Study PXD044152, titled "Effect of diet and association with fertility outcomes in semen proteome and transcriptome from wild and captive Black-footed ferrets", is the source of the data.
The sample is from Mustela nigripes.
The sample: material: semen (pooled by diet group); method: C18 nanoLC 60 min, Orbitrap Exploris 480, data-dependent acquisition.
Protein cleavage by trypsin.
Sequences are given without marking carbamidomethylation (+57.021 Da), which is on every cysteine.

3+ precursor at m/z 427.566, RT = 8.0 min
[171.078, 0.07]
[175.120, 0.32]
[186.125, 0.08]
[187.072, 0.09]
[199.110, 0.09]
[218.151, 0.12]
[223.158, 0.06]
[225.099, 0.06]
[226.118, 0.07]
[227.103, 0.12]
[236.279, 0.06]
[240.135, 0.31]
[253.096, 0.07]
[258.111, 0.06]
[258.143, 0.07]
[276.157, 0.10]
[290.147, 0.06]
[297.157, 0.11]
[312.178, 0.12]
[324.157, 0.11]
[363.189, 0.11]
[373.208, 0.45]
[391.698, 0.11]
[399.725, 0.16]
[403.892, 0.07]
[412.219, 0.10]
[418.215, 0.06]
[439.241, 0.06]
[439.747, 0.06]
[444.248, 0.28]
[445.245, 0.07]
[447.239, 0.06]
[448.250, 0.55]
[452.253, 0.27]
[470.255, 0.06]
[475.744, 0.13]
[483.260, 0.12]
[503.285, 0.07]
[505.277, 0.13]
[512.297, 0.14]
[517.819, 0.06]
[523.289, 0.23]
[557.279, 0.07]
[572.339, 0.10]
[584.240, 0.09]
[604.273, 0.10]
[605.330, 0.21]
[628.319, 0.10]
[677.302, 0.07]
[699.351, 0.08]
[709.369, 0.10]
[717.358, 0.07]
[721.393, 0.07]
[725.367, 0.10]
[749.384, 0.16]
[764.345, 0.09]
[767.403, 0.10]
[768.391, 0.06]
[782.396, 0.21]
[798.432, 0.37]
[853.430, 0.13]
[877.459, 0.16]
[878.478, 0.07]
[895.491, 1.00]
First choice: AGEKPPEKAPEK (almost certain)
Explained intensity: 54%
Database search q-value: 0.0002
Neutral mass: 1279.676 Da
Order not shown by the fragments: G2-E3, P6-E7, E11-K12
Peak annotations:
| m/z | ion |
|---|---|
| 187.072 | internal GE |
| 199.110 | internal PE-CO |
| 227.103 | internal PE |
| 258.111 | b(3) |
| 258.143 | y(2)-H2O |
| 276.157 | y(2) |
| 324.157 | internal PPE |
| 373.208 | y(3) |
| 399.725 | y(7)++ |
| 412.219 | internal GEKP |
| 439.241 | y(8)-H2O++ |
| 439.747 | y(8)-H2O++ iso1 |
| 444.248 | y(4) |
| 448.250 | y(8)++ |
| 452.253 | internal EKPP |
| 483.260 | b(5) |
| 503.285 | y(9)-H2O++ |
| 512.297 | y(9)++ |
| 523.289 | internal PPEKA |
| 572.339 | y(5) |
| 605.330 | y(11)++ |
| 798.432 | y(7) |
| 878.478 | y(8)-NH3 |
| 895.491 | y(8) |